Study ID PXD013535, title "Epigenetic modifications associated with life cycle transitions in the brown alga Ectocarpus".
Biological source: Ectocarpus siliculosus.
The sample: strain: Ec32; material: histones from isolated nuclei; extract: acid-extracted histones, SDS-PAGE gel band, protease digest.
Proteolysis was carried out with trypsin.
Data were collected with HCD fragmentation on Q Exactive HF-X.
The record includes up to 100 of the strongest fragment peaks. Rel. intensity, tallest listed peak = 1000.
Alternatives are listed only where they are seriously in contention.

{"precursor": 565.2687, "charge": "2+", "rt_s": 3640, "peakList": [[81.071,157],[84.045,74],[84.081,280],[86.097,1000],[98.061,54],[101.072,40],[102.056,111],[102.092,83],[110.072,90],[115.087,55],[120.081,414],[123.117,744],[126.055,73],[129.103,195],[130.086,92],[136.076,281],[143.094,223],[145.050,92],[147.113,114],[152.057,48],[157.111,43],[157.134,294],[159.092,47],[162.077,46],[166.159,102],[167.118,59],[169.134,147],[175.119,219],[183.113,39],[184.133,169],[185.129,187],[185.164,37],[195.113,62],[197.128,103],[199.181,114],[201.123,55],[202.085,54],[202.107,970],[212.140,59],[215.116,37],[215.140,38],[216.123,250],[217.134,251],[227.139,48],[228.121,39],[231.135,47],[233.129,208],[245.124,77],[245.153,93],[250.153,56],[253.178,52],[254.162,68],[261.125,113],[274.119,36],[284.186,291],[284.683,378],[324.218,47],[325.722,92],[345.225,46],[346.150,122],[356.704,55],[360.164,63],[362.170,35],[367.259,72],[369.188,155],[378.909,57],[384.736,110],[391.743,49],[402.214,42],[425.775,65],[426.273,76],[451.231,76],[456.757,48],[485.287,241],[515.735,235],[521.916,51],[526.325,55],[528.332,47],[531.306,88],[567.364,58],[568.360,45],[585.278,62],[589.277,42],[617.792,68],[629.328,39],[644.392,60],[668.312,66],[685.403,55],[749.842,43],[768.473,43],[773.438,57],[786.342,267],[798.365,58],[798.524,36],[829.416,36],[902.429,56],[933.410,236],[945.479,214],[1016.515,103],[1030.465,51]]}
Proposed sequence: VPFGYDFER
Certainty: secure
PTMs: none
Elemental formula: C54H72N12O15
Theoretical neutral mass: 1128.5240 Da
Precursor mass error: -1.0 ppm
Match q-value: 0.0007
Precursor neutral mass: 1128.523 Da
Order not fixed by the main ion series: G4-D6, F7-E8
Labelled peaks: imm F 120.081, imm Y 136.076, y6 786.342, y7 933.410, y8++ 515.735, y1 175.119, a2 169.134, imm E 102.056, b2 197.128, y3 451.231, imm E-H2O 84.045, y8 1030.465